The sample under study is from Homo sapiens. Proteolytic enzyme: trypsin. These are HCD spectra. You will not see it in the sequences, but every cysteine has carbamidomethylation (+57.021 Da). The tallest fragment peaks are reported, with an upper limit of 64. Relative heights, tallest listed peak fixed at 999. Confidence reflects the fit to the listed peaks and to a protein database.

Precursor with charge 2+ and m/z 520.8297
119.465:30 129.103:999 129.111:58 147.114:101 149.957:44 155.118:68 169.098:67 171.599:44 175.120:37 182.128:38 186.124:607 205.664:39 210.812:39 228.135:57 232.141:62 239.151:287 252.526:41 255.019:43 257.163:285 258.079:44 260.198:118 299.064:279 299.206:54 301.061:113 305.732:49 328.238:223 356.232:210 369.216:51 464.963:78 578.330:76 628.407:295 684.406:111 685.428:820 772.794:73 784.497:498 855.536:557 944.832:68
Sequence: GKAVGPASILK, probability 99%
Elemental formula: C47H85N13O13; Matched intensity: 78%; Backbone bonds with an ion: 6 of 10; Protein: Zinc finger Ran-binding domain-containing protein 2 (ZRANB2, O95218); Residues: 136-146; Protein's organism: Homo sapiens; Order taken from the database: G1-K2, P6-I9
Assigned peaks: 147.114 (y1); 260.198 (y2); 628.407 (y6); 685.428 (y7); 784.497 (y8); 855.536 (y9); 186.124 (b2); 257.163 (b3); 356.232 (b4); 129.103 (y1-H2O); 169.098 (b2-NH3); 239.151 (b3-H2O); 328.238 (a4); 228.135 (int(AVG)); 369.216 (int(PASI))